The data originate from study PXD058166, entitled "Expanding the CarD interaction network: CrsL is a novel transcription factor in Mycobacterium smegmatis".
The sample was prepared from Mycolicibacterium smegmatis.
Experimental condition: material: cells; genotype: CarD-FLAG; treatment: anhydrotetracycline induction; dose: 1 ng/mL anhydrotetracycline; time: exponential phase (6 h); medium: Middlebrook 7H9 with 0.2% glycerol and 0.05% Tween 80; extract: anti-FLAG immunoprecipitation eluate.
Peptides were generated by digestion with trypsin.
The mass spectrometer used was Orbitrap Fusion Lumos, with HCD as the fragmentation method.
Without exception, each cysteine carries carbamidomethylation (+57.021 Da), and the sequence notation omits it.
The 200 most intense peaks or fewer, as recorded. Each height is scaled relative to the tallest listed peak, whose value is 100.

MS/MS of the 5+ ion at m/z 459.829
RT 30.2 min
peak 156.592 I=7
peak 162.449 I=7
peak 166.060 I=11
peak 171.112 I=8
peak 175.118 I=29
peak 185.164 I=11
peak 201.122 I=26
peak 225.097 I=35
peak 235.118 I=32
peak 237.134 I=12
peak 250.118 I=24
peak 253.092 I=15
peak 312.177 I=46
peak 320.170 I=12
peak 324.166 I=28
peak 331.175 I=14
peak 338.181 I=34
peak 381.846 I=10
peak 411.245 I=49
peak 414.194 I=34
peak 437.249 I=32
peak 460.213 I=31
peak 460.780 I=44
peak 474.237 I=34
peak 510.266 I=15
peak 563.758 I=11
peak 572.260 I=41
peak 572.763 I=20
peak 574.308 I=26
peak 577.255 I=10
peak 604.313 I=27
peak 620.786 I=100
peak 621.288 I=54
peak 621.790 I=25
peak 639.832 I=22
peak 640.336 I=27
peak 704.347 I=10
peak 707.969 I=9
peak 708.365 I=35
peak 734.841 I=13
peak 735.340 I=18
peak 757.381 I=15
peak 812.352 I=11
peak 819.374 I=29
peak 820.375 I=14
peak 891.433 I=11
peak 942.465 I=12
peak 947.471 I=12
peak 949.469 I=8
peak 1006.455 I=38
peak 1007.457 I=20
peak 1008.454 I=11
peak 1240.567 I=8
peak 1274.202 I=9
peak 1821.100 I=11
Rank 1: ISHVINYDIPHDTESYVHR (prob. 99%)
Modifications: none
Formula: C102H151N29O32
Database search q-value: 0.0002
Source protein: ATP-dependent RNA helicase DeaD (deaD, A0R2A4)
Location: 329-347
Observed mass: 2294.109 Da
Order taken from the database: I1-S2, I5-Y7, T13-E14
Peak annotations:
175.118 y1
312.177 y2
156.592 y2²⁺
411.245 y3
574.308 y4
331.175 y5²⁺
891.433 y7
1006.455 y8
572.260 y9²⁺
381.846 y9³⁺
1240.567 y10
620.786 y10²⁺
414.194 y10³⁺
734.841 y12²⁺
201.122 b2
338.181 b3
437.249 b4
942.465 b8
320.170 b3-H2O
225.097 int(SH)
235.118 int(PH)
237.134 int(HV)
253.092 int(HD)
324.166 int(SHV)
572.763 y9²⁺ iso1
621.288 y10²⁺ iso1
621.790 y10²⁺ iso2
735.340 y12²⁺ iso1
1007.457 y8 iso1
1008.454 y8 iso2